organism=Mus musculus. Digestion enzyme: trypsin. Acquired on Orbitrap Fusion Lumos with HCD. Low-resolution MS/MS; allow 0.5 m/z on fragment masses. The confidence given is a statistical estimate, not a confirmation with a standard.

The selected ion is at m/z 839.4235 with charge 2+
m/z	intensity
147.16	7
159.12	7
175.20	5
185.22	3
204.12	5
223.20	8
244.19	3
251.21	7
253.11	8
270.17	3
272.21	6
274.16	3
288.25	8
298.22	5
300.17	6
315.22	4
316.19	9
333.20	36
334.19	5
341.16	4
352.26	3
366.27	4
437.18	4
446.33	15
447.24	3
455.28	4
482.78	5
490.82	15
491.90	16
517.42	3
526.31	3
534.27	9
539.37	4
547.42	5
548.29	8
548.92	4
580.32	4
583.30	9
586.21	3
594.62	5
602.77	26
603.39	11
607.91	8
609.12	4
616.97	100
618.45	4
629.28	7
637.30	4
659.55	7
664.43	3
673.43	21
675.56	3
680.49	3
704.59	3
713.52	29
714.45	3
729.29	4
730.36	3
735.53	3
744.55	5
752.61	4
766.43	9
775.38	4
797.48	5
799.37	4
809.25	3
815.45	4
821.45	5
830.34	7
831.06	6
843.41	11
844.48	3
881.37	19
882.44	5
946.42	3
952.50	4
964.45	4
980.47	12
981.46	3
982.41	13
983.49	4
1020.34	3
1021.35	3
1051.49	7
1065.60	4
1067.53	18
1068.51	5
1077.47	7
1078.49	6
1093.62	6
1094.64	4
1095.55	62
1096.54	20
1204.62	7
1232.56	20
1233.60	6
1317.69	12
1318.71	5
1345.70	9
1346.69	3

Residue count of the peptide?
13 amino acid residues.

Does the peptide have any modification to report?
No reportable modification.

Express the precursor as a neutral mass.
Take the m/z, subtract 1.00728, multiply what remains by 2, and you get 1676.832 Da.

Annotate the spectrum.
y1 +K at 147.16, y2 +W at 333.20, y3 +I at 446.33, y4 +H at 583.30, y6 +TI at 797.48, y11 2+ at 713.52, b2 +HD at 253.11, b3 +I at 366.27, b5 +RD at 637.30, b6 +E at 766.43, b7 +D at 881.37, b8 +T at 982.41, b8 2+ at 491.90, b9 +I at 1095.55, b9 2+ at 548.29, b10 +H at 1232.56, b10 2+ at 616.97, b11 +I at 1345.70, b11 2+ at 673.43, y2-H2O at 315.22, y2-NH3 at 316.19, b8-H2O at 964.45, b9-H2O at 1077.47, a9 at 1067.53, a10 at 1204.62, a11 at 1317.69, Imm-W at 159.12, y3 isotope at 447.24, b7 isotope at 882.44, b8 isotope at 983.49, b9 isotope at 1096.54, b10 isotope at 1233.60, b11 isotope at 1346.69

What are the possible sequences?
HDIRDEDTIHIWK
Posterior probability: 99%

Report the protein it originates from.
Plexin-B2 (Plxnb2, B2RXS4), residues 1672 to 1684 (shared; other genes: 1).

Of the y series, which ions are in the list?
y1, y2, y3, y4, y6 and y11.

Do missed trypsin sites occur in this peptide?
1, namely after R4.